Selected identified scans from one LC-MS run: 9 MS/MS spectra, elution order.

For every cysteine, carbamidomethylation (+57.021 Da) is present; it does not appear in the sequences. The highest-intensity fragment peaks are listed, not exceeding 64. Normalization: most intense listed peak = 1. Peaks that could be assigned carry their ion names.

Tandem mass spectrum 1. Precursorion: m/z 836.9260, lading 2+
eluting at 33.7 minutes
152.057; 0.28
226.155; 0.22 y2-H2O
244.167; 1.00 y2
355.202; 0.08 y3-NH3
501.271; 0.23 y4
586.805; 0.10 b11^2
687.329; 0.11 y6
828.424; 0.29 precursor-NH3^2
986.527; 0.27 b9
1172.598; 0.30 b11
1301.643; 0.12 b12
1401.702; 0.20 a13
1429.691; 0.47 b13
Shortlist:
#1 TRKGEVVTDADEQPK, probability 0.90
Modified residues: none
Matched intensity: 92%
Protein: Acetyl-CoA C-acetyltransferase (SPO3408, Q5LN04)
Order not shown by the fragments: T1-D9, A10-D11, P14-K15

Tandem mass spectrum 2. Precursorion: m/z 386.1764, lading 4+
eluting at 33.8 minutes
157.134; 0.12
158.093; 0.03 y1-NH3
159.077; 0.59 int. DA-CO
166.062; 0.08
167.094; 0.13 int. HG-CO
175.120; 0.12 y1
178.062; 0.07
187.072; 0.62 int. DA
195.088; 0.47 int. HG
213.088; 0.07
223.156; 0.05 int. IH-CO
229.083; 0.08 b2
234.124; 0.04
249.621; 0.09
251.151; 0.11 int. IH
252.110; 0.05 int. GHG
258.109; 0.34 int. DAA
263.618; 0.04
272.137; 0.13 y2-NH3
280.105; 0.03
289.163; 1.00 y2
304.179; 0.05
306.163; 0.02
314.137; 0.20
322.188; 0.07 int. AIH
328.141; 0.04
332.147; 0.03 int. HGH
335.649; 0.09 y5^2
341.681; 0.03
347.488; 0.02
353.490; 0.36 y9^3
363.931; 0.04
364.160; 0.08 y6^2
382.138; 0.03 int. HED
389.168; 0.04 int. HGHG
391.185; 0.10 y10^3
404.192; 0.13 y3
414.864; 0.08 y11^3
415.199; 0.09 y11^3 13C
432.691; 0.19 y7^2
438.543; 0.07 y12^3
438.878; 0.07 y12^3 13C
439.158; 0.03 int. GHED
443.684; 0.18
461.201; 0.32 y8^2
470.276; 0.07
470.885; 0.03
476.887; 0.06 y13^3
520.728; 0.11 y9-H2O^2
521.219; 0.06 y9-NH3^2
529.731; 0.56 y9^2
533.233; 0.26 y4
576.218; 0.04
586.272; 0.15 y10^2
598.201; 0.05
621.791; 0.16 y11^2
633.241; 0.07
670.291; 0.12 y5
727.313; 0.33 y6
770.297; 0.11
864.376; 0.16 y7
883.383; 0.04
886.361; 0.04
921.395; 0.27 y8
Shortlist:
#1 [Acetyl]-ADAAIHGHGHEDNR, probability 0.99
Modified residues: acetylation on the N-terminus
Matched intensity: 83%
Protein: Cytochrome c oxidase subunit 1 (ctaD, Q5LTN0)
Order not shown by the fragments: none

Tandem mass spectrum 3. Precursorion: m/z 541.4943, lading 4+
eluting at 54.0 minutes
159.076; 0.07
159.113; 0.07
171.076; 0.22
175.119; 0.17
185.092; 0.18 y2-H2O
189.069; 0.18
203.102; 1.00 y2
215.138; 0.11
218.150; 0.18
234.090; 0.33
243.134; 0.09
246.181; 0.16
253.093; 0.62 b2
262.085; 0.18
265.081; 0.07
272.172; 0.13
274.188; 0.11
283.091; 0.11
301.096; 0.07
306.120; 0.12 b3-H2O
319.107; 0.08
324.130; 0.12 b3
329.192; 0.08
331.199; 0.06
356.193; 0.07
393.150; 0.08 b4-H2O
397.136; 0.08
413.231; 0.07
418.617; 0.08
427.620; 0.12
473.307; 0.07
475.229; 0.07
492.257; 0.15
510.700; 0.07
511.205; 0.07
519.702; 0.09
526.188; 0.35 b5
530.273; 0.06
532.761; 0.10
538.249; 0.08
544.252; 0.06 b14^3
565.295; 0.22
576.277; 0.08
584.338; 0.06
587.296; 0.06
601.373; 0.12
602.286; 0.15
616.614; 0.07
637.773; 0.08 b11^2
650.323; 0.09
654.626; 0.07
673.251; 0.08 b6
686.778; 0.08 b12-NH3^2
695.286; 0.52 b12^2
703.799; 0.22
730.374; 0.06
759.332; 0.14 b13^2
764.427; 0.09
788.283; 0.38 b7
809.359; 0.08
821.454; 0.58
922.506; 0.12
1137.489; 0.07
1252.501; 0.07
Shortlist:
#1 HDASDFDTRTQDKLESNPS, probability 0.99
Modified residues: none
Matched intensity: 40%
Protein: Glutathione S-transferase family protein (SPO0953, Q5LUU9)
Order not shown by the fragments: H1-D2, S4-D5, T8-Q11, E15-N17, P18-S19
Further peaks fit a co-eluting peptide: CTGYQNIVK, charge 2, m/z 541.77; its peaks: y2 (246.181), b2 (262.085), b3 (319.107), y4 (473.307), y6 (764.427), y7 (821.454)

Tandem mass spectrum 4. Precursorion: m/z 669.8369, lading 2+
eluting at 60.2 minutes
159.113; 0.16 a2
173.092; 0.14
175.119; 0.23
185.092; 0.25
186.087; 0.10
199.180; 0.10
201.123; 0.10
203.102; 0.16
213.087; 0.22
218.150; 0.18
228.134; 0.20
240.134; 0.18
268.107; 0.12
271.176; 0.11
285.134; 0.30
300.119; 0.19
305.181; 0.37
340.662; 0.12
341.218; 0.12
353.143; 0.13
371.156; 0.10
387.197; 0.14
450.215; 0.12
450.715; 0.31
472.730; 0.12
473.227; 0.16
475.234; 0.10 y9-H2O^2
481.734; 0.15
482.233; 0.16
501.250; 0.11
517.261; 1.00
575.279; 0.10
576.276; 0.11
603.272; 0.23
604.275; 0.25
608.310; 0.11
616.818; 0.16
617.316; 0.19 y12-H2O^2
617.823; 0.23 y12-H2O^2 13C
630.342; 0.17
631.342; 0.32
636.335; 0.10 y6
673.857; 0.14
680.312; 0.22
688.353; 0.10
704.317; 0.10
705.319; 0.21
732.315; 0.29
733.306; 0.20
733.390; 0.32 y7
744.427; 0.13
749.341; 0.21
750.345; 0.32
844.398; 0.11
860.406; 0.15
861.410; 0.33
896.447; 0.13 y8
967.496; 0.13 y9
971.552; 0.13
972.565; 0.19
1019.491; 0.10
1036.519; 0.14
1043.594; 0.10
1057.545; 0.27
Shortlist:
#1 SVQGAYPPGSTFK, probability 0.90
Modified residues: none
Matched intensity: 11%
Protein: Penicillin-binding protein 2 (pbpA, Q5LWC5)
Order not shown by the fragments: S1-G4, P8-K13

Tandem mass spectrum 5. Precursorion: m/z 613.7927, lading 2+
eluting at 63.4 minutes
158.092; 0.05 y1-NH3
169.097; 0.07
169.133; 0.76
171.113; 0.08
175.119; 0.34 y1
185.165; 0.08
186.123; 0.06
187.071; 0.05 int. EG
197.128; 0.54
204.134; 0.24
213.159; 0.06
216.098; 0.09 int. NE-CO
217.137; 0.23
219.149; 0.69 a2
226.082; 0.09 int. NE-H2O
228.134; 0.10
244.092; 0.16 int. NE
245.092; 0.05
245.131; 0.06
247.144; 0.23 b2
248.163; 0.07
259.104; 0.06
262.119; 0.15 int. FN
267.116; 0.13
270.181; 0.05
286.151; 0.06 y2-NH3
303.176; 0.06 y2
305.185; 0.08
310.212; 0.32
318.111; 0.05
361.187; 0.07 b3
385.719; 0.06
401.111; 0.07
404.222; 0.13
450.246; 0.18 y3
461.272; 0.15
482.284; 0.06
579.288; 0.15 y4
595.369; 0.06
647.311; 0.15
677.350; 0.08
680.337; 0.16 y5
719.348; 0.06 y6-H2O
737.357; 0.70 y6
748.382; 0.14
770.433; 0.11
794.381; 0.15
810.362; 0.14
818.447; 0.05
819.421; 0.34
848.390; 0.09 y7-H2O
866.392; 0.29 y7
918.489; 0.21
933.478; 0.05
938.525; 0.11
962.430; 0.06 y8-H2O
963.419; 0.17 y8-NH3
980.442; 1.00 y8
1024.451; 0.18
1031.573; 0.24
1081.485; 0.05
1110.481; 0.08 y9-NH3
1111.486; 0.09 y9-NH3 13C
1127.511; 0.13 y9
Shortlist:
#1 VFNEGTEFQR, probability 0.99
Modified residues: none
Matched intensity: 48%
Protein: Metallo-beta-lactamase family protein (SPO1030, Q5LUM3)
Order not shown by the fragments: none

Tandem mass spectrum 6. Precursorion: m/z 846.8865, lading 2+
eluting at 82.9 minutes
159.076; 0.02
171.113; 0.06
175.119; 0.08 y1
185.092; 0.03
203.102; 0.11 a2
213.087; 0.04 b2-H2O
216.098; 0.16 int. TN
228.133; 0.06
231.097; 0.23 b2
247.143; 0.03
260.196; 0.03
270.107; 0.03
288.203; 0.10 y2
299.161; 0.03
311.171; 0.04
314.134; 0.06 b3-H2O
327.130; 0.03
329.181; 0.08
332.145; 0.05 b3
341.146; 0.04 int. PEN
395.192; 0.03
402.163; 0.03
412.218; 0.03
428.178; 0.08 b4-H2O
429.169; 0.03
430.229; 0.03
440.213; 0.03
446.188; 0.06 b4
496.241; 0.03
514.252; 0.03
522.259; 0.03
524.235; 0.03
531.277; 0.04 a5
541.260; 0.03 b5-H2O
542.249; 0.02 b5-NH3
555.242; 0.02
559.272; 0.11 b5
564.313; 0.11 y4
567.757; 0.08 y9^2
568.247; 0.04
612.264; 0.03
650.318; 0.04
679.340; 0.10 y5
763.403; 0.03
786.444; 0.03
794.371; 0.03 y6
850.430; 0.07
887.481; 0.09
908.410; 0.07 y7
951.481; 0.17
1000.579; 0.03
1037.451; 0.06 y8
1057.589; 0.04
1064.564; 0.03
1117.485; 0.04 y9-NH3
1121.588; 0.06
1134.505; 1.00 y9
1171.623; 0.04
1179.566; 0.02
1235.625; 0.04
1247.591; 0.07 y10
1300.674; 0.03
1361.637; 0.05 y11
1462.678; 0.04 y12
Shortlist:
#1 TETNLPENDDFELR, probability 0.99
Modified residues: none
Matched intensity: 65%
Protein: Transcriptional regulator, MarR family (SPO0687, Q5LVL3)
Order not shown by the fragments: T1-E2, F11-E12
Further peaks fit a co-eluting peptide: VAGTENGITSLQM[Oxidation]DIK, charge 2, m/z 846.93; its peaks: b2 (171.113), b3 (228.133), y2 (260.196), b4 (329.181), y4 (522.259), y5 (650.318), y6 (763.403), y7 (850.430), y8 (951.481), y9 (1064.564), y10 (1121.588), y11 (1235.625)

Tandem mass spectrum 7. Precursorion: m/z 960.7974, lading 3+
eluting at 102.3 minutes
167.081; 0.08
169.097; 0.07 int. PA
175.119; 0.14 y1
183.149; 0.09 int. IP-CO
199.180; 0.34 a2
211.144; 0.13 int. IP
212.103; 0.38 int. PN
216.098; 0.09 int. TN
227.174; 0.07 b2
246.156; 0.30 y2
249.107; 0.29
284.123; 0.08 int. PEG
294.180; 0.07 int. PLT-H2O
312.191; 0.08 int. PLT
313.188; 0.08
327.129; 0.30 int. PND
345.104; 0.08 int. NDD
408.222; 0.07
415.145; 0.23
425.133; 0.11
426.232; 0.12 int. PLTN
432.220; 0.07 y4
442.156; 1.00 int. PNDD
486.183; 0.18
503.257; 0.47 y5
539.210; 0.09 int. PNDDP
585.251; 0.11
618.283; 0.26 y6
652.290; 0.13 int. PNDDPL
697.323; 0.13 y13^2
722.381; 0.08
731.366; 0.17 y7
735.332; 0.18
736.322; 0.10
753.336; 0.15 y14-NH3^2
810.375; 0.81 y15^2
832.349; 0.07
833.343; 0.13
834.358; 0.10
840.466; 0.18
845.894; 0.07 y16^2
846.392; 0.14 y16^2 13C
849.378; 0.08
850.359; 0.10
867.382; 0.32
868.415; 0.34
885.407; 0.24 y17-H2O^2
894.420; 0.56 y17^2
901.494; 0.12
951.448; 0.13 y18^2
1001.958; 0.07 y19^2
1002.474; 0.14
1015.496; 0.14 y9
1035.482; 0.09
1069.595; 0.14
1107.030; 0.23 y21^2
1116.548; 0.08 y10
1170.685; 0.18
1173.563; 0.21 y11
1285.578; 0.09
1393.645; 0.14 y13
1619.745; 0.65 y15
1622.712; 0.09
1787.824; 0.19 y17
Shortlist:
#1 LIPNDDPLTNPAPEGYGTFHIDAGEAR, probability 0.99
Modified residues: none
Matched intensity: 70%
Protein: Uncharacterized protein (SPO1337a, V5UYW8)
Order not shown by the fragments: P3-D6, P7-L8, P13-E14, G15-Y16, F19-H20, G24-E25

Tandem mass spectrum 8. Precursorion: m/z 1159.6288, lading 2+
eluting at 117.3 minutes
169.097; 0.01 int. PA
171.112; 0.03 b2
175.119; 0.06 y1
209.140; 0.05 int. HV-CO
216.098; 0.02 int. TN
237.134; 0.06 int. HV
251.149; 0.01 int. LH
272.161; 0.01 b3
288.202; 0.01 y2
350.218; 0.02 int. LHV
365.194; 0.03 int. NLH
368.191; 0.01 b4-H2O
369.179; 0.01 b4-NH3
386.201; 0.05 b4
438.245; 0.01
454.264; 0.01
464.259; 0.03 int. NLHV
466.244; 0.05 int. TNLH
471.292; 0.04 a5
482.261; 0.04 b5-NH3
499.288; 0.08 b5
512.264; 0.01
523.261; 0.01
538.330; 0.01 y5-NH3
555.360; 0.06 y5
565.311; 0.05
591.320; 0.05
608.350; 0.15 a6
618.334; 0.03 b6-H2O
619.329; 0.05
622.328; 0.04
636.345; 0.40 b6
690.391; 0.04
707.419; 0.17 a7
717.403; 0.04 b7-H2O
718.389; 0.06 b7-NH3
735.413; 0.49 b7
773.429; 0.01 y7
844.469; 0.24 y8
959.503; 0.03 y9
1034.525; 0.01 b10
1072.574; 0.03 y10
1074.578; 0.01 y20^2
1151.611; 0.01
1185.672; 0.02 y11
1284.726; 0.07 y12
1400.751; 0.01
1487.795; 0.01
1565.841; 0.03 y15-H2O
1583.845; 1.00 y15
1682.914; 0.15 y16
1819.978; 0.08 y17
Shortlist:
#1 GITNLHVPSDVIIDASMPAVIR, probability 0.99
Modified residues: none
Matched intensity: 92%
Protein: Isocitrate dehydrogenase [NADP] (icd, Q5LKR6)
Order not shown by the fragments: G1-I2, P8-D10, S16-M17, P18-V20

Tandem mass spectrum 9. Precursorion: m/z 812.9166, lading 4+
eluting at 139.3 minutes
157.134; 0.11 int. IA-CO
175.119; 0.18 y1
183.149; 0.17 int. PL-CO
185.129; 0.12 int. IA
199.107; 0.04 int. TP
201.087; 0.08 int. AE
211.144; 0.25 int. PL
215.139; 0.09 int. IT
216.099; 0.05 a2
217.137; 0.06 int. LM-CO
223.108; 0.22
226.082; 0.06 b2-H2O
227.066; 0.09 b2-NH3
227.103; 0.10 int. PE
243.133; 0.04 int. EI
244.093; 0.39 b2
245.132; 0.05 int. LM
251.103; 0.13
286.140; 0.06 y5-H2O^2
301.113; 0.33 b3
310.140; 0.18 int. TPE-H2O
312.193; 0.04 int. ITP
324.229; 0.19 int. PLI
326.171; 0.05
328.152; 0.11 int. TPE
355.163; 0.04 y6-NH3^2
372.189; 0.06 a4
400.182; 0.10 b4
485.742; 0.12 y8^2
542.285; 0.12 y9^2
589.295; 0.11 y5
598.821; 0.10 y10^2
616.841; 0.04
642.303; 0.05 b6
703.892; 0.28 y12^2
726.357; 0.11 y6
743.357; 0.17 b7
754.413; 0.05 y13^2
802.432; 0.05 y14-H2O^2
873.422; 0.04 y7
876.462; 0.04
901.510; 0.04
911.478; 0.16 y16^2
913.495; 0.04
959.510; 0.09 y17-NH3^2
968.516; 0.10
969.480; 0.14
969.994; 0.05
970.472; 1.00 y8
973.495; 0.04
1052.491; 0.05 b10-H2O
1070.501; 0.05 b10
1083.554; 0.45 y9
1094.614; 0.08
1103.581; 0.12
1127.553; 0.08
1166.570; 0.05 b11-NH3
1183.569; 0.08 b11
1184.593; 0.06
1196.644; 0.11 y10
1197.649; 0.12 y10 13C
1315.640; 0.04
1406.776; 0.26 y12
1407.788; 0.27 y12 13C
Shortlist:
#1 DQGVEITPETLMIAENTPLILPFHGELDR, probability 0.99
Modified residues: none
Matched intensity: 84%
Protein: Adenylosuccinate synthetase (purA, Q5LTU4)
Order not shown by the fragments: D1-Q2, E5-I6, P8-T10, M12-I13, A14-N16, P18-L19, G25-D28

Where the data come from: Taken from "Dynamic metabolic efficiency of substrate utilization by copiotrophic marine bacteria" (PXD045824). The study's record names Alteromonas macleodii and Ruegeria pomeroyi DSS-3. Conditions of this sample: strain: DSS-3; material: cells; medium: acetate. Digested with trypsin. MS used: Orbitrap Fusion.